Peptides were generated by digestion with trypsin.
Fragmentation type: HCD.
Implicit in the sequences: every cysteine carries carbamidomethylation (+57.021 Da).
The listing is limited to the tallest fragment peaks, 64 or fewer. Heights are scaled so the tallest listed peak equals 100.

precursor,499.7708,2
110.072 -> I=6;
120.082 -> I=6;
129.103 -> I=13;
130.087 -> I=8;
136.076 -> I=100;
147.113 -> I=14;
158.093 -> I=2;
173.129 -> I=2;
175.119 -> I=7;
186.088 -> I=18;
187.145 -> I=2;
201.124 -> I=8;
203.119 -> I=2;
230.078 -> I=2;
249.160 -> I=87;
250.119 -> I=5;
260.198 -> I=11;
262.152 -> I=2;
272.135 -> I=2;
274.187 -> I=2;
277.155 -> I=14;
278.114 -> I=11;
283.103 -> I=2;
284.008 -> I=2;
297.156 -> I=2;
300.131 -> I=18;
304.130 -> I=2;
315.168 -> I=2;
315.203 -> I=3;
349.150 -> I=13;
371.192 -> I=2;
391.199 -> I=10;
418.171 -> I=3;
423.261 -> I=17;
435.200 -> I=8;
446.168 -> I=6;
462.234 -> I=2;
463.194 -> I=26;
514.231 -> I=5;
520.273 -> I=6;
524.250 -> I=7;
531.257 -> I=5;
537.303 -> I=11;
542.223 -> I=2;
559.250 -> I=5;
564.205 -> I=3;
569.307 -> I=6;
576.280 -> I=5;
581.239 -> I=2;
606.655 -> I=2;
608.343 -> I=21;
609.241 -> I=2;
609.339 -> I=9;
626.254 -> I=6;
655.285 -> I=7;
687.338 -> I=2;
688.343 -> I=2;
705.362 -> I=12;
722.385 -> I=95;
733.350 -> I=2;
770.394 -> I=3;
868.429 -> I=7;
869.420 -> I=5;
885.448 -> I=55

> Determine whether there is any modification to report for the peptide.
The answer is no.

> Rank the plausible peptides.
  IYNANYLK, probability 99%

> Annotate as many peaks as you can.
147.11 (y1) | 260.20 (y2) | 423.26 (y3) | 537.30 (y4) | 608.34 (y5) | 722.39 (y6) | 885.45 (y7) | 277.16 (b2) | 391.20 (b3) | 462.23 (b4) | 576.28 (b5) | 129.10 (y1-H2O) | 130.09 (y1-NH3) | 520.27 (y4-NH3) | 705.36 (y6-NH3) | 868.43 (y7-NH3) | 559.25 (b5-NH3) | 249.16 (a2) | 158.09 (int NA-CO) | 186.09 (int NA) | 250.12 (int YN-CO) | 278.11 (int YN) | 300.13 (int NAN) | 349.15 (int YNA) | 463.19 (int YNAN) | 136.08 (imm Y)

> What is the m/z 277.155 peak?
The signal at m/z 277.155 is annotated b2: the first 2 residues (IY), charge 1+.

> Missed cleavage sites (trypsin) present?
Missed sites: 0.